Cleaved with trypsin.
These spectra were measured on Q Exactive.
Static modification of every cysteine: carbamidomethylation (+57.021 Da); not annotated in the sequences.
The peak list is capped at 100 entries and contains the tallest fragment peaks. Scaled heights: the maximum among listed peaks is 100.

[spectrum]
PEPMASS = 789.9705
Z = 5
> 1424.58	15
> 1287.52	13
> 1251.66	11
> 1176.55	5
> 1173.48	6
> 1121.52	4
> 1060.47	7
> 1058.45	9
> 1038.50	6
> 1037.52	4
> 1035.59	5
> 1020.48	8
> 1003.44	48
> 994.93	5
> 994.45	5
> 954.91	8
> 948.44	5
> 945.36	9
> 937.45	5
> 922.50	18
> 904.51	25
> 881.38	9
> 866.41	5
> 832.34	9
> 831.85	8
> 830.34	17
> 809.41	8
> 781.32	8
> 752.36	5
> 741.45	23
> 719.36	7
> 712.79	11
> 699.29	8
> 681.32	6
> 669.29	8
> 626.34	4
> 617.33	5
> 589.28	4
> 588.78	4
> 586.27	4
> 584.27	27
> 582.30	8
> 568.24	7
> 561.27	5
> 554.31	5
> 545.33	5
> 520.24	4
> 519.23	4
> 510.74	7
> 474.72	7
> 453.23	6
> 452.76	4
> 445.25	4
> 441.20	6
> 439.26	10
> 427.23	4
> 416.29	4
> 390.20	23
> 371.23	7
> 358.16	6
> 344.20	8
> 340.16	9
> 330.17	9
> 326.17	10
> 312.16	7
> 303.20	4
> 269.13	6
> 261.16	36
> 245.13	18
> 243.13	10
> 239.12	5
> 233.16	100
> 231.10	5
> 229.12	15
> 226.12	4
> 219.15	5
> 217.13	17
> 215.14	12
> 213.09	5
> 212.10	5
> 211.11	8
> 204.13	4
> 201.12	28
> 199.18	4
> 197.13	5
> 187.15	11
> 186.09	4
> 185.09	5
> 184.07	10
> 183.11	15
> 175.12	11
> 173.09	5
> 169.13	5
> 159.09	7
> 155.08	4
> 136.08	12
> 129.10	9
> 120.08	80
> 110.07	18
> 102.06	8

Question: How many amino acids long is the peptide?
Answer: 35 residues long.

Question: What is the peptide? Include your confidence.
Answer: FIEVETPMMHAIAGGATALPFVTHHNDLDMDMFMR 99%

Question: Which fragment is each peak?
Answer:
y1 175.12
y3 453.23
y4 584.27
y5 699.29
y6 830.34
y7 945.36
y8 1058.45
y9 1173.48
y10 1287.52
y11 1424.58
y11++ 712.79
y12++ 781.32
y13++ 831.85
y14++ 881.38
y15++ 954.91
y16++ 1003.44
y16+++ 669.29
b2 261.16
b3 390.20
b6 719.36
b31+++ 1121.52
y16-H2O++ 994.45
y16-NH3++ 994.93
b9-H2O 1060.47
a2 233.16
internal AT-H2O 155.08
internal AT 173.09
internal VT-H2O 183.11
internal AGG 186.09
internal VT 201.12
internal EV-H2O 211.11
internal ET-H2O 213.09
internal IE-CO 215.14
internal PF-CO 217.13
internal EV 229.12
internal ET 231.10
internal TH 239.12
internal IE 243.13
internal PF 245.13
internal VET-H2O 312.16
internal VET 330.17
internal PFV 344.20
internal EVE 358.16
internal PFVT 445.25
internal PMMHA 568.24
internal PFVTH 582.30
internal PMMHAI 681.32
Imm-E 102.06
Imm-H 110.07
Imm-F 120.08

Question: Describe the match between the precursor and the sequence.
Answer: By calculation the m/z is 789.9709, which means an error of -0.5 ppm.

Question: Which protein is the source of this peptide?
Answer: lysine--tRNA ligase (NCU04020, Q1K609), residues 281 to 315.

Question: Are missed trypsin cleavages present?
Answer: Missed cleavages: none.

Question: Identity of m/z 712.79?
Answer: m/z 712.79 corresponds to y11++, i.e. the last 11 residues (HNDLDMDMFMR), charge 2+.